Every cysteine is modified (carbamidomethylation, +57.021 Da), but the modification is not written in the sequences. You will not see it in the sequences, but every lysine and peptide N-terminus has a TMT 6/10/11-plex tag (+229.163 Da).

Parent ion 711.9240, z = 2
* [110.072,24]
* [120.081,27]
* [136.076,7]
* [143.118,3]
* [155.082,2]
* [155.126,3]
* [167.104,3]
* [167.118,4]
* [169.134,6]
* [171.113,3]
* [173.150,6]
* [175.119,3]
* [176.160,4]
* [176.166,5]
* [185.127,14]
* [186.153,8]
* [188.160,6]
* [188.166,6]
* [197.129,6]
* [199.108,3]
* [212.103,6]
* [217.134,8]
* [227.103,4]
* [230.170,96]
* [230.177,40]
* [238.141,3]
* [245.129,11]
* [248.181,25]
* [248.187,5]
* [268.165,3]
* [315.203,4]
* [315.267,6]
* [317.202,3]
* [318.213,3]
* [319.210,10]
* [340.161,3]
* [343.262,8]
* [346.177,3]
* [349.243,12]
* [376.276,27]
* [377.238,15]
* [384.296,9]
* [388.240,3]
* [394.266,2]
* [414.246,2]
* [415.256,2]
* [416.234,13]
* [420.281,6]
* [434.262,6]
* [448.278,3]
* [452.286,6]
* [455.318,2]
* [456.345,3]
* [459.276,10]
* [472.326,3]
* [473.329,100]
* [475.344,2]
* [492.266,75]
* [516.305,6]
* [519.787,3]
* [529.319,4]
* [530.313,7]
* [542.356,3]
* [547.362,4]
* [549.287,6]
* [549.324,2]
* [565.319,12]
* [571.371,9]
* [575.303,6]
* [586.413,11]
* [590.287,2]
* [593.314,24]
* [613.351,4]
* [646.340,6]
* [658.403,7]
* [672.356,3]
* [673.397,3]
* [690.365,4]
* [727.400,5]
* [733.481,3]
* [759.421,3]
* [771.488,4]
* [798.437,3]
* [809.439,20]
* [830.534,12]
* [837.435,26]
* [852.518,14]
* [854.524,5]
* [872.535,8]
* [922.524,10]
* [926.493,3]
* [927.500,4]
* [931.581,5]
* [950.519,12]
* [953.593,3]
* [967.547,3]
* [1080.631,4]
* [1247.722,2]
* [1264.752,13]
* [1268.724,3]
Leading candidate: FDTPFLPK
Conf.: confident, 99%
Molecular formula: C64[13C]8H109N11[15N]2O16 | Calculated monoisotopic mass: 1421.8324 Da | Precursor mass error: +0.7 ppm | Protein: Ribosomal RNA processing protein 1 homolog B (RRP1B, Q14684) | Protein's organism: Homo sapiens | Order taken from the database: none
Peak labels:
y2	473.329
whole tag	230.170
b2	492.266
y1	376.276
imm. F	120.081
b5	837.435
b3	593.314
a5	809.439
b1	377.238
a3	565.319
a1	349.243
y5	830.534
b6	950.519
y3	586.413
a6	922.524
b3-H2O	575.303
y6	931.581
b4	690.365
b4-H2O	672.356
y4	733.481
TPF internal	346.177
y2-H2O	455.318

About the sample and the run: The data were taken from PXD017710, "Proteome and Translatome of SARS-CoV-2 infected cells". The material is from Homo sapiens. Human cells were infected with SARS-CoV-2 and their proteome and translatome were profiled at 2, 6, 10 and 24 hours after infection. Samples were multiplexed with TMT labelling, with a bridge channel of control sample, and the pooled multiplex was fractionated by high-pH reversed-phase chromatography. Sample conditions: run type: fraction series; material: cells; fraction: 6. Proteins were cut into peptides with trypsin. Fragmentation was carried out by HCD, with Q Exactive HF as the instrument.